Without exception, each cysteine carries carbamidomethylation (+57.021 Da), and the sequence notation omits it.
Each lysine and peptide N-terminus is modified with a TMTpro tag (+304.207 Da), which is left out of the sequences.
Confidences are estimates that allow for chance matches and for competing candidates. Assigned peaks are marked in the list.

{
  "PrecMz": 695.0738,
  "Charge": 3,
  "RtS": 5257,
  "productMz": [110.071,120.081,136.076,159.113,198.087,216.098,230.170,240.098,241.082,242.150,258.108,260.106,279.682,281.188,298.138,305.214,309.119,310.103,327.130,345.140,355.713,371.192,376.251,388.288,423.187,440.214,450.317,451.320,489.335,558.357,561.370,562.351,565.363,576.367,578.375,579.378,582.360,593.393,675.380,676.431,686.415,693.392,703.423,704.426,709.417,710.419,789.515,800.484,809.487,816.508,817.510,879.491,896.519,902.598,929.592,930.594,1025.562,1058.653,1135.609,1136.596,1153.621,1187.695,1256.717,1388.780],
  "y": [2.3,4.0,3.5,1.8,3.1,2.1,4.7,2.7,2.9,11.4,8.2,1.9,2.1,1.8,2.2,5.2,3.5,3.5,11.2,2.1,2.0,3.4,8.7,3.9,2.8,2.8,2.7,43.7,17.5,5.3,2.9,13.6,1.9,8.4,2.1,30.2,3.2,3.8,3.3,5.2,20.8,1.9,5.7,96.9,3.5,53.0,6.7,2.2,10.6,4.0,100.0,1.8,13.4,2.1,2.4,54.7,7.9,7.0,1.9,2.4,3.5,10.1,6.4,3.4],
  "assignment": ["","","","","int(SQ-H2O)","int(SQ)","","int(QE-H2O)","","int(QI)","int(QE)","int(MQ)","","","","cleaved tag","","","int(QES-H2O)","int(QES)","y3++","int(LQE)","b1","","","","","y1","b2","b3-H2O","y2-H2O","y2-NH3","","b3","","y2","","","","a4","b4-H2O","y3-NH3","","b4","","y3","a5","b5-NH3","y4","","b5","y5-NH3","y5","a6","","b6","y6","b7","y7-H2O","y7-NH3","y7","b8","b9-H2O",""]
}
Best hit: AISQILQESVMQK
Chance of being right: 99%
Not ruled out: none found
Modified residues: only the fixed ones | Molecular formula: C79[13C]14H161N19[15N]4O27S | Explained intensity: 88% | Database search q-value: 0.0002 | Observed mass: 2082.200 Da

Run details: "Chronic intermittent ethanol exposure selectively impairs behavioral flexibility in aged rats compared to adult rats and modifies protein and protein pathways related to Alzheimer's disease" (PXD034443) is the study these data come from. Taxonomy: Rattus norvegicus. Sample details: material: hippocampus; time: young adult (8 weeks old at start); tmt mix: ethanol gavage and water gavage rats; fraction: 16. The digesting enzyme was trypsin. Acquisition was done on Q Exactive HF.